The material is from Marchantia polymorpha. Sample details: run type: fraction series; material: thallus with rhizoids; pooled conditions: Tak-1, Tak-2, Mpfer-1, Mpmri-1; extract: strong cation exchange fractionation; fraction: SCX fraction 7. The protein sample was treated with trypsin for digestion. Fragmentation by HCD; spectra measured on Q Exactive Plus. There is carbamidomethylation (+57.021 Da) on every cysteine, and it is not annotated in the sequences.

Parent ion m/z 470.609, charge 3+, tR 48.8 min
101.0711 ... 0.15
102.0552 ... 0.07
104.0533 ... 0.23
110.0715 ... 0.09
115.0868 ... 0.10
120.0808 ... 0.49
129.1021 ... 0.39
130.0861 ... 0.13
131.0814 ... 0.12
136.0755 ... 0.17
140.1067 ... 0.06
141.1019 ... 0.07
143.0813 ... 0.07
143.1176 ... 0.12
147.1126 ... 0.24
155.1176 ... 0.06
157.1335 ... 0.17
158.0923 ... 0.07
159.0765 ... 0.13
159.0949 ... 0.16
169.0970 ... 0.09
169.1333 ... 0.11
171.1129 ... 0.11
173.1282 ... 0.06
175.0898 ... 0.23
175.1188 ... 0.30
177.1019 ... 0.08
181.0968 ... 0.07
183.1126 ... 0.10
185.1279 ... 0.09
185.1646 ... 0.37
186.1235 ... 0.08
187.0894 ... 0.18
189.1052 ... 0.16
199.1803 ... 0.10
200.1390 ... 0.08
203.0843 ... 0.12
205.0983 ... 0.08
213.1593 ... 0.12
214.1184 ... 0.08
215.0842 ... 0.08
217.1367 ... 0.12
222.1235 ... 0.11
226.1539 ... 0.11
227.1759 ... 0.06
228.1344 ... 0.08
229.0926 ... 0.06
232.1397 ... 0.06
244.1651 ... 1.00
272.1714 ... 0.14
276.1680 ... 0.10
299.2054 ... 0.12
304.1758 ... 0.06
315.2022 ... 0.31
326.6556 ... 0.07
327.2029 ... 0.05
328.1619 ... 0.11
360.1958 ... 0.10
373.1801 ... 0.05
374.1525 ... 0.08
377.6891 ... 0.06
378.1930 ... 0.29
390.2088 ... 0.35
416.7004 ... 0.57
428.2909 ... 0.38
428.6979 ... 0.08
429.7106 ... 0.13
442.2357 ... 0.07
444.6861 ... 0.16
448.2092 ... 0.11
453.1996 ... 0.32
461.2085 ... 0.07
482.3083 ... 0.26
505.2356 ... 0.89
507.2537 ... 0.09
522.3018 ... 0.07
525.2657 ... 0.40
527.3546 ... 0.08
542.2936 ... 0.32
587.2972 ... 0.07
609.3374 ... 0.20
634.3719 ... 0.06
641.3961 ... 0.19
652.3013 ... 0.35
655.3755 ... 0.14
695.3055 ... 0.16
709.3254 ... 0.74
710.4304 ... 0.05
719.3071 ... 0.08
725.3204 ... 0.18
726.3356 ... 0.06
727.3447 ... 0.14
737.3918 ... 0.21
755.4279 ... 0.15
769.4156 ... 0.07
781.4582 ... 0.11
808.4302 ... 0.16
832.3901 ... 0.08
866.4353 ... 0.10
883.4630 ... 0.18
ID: KAVENINNVLAPK (secure)
Modifications: none; Elemental formula: C62H108N18O19; Calculated monoisotopic mass: 1408.8038 Da; Bonds covered: 10 of 12; Organism: Marchantia polymorpha
What each peak is: 102.0552 = imm(E) | 129.1021 = y1-H2O | 130.0861 = y1-NH3 | 141.1019 = b3-H2O^2 | 147.1126 = y1 | 183.1126 = b2-NH3 | 200.1390 = b2 | 226.1539 = y2-H2O | 244.1651 = y2 | 299.2054 = b3 | 315.2022 = y3 | 327.2029 = internal NVL | 328.1619 = internal NNV | 428.2909 = y4 | 442.2357 = b8^2 | 525.2657 = b5-NH3 | 527.3546 = y5 | 542.2936 = b5 | 641.3961 = y6 | 655.3755 = b6 | 769.4156 = b7 | 866.4353 = b8-NH3 | 883.4630 = b8